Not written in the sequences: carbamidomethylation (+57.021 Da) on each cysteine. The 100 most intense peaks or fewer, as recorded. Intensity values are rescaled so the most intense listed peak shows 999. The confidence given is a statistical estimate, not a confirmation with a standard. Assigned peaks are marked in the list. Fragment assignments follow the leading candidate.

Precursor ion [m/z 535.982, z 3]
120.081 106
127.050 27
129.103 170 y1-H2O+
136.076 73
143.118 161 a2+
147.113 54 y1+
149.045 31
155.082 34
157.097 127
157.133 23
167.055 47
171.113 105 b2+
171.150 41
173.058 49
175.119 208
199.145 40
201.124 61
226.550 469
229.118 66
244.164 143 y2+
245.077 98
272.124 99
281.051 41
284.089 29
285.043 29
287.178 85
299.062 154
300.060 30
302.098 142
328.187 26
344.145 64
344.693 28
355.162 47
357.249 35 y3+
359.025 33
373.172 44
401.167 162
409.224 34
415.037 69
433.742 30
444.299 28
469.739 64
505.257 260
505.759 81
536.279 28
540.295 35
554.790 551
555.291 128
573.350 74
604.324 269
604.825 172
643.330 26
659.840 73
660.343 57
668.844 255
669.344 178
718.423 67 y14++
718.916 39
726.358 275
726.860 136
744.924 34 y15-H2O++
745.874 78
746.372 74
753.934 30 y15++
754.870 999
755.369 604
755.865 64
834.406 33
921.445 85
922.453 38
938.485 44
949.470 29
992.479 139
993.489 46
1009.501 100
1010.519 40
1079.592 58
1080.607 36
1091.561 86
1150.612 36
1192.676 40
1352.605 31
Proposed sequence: VATSGRPGPVLVDLPK, probability 0.90
Modified residues: none
Backbone bonds with an ion: 5 of 15
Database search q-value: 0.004
Neutral mass: 1604.924 Da
Another precursor seems to contribute: VGDEVVASYDELRR (3+), giving b2+ 157.097, y1+ 175.119, b3+ 272.124, b4+ 401.167, y4+ 573.350, y8+ 1009.501

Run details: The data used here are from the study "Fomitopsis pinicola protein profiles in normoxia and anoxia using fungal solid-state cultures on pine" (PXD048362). organism=Fomitopsis pinicola. Digestion was done with trypsin. Mass spectrometer used: Orbitrap Exploris 480.